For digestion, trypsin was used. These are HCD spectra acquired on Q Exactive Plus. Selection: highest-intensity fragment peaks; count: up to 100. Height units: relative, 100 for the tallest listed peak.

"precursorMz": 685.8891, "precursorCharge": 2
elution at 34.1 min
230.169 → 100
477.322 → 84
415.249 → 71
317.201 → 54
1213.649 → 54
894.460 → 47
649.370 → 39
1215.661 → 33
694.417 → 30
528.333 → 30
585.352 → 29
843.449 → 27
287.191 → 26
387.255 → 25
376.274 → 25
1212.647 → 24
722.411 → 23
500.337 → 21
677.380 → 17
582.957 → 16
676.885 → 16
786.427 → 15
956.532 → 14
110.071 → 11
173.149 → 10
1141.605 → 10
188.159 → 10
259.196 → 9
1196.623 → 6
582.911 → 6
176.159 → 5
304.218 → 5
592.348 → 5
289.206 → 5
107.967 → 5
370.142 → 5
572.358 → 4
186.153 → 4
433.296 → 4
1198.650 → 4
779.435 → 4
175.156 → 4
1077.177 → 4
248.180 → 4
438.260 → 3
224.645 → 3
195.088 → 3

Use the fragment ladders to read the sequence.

The precursor, m/z 685.8891 with charge state 2+, has neutral mass 1369.764 Da.

Starting from water plus a proton (19.018), the y series reads from the C-terminus:
y1 376.274: +357.256 = K(+229.16)
y2 477.322: +101.048 = T
y3 592.348: +115.026 = D
y4 649.370: +57.022 = G
y5 786.427: +137.057 = H
y6 843.449: +57.022 = G
y7 956.532: +113.083 = L/I
From the last y ion to the intact peptide (MH+): 414.24 = perhaps A + N, or G + Q, after taking off the terminal +229.16 (order unknown)

Beginning at a proton (1.007), read the b ions from the N-terminus:
b1 287.191: +286.184 = G with the terminal +229.16
b2 415.249: +128.058 = Q
b3 528.333: +113.084 = L/I
b4 585.352: +57.019 = G
b5 722.411: +137.059 = H
b6 779.435: +57.024 = G
b7 894.460: +115.025 = D
Beyond the last b ion, up to the whole peptide (MH+, less water): 458.30 = perhaps K(+229.16) + T (order unknown)

The matched sequence, [+229.1629]-GQLGHGDTK[+229.1629], has a theoretical mass of 1369.772 Da. The steps do not tell L from I, so the letters chosen there are not shown by the ladders.

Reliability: near certain
Marked peaks: y1 = 376.274, y2 = 477.322, y3 = 592.348, y4 = 649.370, y5 = 786.427, y6 = 843.449, y7 = 956.532, b1 = 287.191, b2 = 415.249, b3 = 528.333, b4 = 585.352, b5 = 722.411, b6 = 779.435, b7 = 894.460, a1 = 259.196, a2 = 387.255, a3 = 500.337, a5 = 694.417, p-H2O++ = 676.885, p-NH3++ = 677.380, internal GH = 195.088, imm. H = 110.071, cleaved tag = 230.169